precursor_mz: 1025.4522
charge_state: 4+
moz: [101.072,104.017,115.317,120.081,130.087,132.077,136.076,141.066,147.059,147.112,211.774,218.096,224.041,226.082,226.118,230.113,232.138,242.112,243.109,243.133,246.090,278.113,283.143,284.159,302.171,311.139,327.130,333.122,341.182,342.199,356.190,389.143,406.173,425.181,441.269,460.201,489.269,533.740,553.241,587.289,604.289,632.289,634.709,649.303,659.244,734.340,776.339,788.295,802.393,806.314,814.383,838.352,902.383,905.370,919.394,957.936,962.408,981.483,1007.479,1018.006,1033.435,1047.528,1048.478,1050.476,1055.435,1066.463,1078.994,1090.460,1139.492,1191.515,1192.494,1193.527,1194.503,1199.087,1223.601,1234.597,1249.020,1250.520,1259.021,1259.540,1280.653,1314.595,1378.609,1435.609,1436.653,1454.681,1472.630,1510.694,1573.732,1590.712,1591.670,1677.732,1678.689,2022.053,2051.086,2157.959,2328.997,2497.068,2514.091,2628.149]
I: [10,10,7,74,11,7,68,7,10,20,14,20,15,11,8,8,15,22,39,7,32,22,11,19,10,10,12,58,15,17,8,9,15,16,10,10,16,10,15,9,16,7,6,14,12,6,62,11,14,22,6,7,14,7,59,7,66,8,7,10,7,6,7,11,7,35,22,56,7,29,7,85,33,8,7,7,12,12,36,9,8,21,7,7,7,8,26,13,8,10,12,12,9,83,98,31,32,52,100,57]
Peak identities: 101.072 Q immonium, 120.081 F immonium, 130.087 y1-NH3, 136.076 Y immonium, 147.059 a1, 147.112 y1, 218.096 a2, 230.113 int. TGA, 243.109 int. NQ, 243.133 int. LE, 246.090 b2, 278.113 int. YN, 283.143 int. FY-CO, 311.139 int. FY, 327.130 int. PND, 333.122 b3, 356.190 int. NQL, 406.173 int. YNQ, 425.181 int. FYN, 489.269 y4, 553.241 int. FYNQ, 604.289 y5, 659.244 b6, 776.339 y7, 788.295 b7-H2O, 806.314 b7, 902.383 b8-NH3, 905.370 y8, 919.394 b8, 962.408 y9, 1033.435 y10, 1050.476 y21++, 1066.463 b9, 1078.994 y22++, 1090.460 y11, 1191.515 y12, 1193.527 y25++, 1249.020 y26-H2O++, 1314.595 y27++, 1378.609 y28++, 1435.609 y29++, 1590.712 y16, 1677.732 y17, 2328.997 y24, 2497.068 y26-H2O, 2628.149 y27
Match: C[+71.0371]ASPNDFIFYNQLEGGN[+0.9840]GSVVHSGDNLTGAGEGDDENVK
Confidence: moderate
Could also be: C[+71.0371]ASPNDFIFYNQLEGGNGSVVHSGDN[+0.9840]LTGAGEGDDENVK - very low
Protein: General stress protein 16U (yceD, P80875); Location: 55-93; Organism: Bacillus subtilis

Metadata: Organism of origin: Bacillus subtilis subsp. subtilis str. 168. The sample: strain: 168. enzyme=trypsin. Source instrument: Q Exactive.